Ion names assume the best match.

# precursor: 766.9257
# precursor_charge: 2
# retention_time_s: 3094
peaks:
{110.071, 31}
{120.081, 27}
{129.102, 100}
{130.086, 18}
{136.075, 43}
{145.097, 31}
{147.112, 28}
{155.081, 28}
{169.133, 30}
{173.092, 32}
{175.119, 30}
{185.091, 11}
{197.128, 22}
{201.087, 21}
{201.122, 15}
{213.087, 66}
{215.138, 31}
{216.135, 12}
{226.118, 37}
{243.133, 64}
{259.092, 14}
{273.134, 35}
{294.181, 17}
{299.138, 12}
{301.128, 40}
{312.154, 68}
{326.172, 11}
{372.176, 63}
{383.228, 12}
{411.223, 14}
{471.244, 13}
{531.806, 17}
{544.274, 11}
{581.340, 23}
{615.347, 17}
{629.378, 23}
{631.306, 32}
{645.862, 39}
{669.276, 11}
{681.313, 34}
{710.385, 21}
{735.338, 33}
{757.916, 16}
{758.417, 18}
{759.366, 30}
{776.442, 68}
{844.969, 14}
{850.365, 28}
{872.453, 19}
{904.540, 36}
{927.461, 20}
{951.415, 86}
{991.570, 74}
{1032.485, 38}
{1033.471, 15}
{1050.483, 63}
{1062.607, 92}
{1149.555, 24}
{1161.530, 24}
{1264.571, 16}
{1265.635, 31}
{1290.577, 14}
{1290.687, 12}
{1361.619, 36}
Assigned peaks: y1+ +R at 175.119 | y5+ at 629.378 | y6+ +F at 776.442 | y7+ +K at 904.540 | y8+ +S at 991.570 | y9+ +A at 1062.607 | y9++ at 531.806 | y10++ +V at 581.340 | y11++ +E at 645.862 | y12++ +E at 710.385 | b2+ +LE at 243.133 | b3+ +E at 372.176 | b4+ +V at 471.244 | a2+ at 215.138 | precursor-H2O++ at 757.916 | precursor-NH3++ at 758.417 | immonium F at 120.081
Sequence: LEEVASKFNLQVR
Assignment confidence: 0.99
PTMs: none | Matched intensity: 33% | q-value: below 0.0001 | Observed mass: 1531.837 Da | Order taken from the database: N9-V12
Apparently also in the isolation window: TAPDVVTDGEWTSR [z=2] - b2+ at 173.092 | y6+ at 735.338 | y7+ at 850.365 | y8+ at 951.415 | y9+ at 1050.483 | y10+ at 1149.555

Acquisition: Derived from Nasonia vitripennis. Digestion of the proteins employed trypsin. Tandem mass spectra were obtained on Q Exactive HF.